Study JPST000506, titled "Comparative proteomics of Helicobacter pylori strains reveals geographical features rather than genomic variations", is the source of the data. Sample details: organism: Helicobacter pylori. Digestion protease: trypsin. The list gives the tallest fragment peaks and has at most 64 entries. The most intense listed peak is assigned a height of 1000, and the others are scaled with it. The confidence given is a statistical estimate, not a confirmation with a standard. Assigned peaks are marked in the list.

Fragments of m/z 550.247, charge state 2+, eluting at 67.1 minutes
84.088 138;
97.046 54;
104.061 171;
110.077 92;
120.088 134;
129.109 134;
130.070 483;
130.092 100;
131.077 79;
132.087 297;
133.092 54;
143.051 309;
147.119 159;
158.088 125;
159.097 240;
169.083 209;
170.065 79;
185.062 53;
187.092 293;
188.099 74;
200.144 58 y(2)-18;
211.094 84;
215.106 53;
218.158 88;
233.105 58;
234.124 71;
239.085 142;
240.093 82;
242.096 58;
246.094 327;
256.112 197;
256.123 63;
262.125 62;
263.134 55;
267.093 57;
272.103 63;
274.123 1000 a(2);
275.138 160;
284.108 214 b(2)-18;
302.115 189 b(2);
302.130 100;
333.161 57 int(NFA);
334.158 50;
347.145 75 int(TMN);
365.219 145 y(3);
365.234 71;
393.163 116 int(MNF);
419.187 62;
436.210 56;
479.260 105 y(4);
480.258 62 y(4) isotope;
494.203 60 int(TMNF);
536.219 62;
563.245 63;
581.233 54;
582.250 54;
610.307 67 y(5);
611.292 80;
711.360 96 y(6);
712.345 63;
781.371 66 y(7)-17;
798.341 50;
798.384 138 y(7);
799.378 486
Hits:
1. DWSTMNFAK: 0.99
Mods: none
Chemical formula: C49H70N12O15S
Calculated monoisotopic mass: 1098.4804 Da
Protein: Malate:quinone oxidoreductase (mqo, O24913)
Protein positions: 161-169
Species: Helicobacter pylori
Stretches of unproven order: D1-W2, F7-K9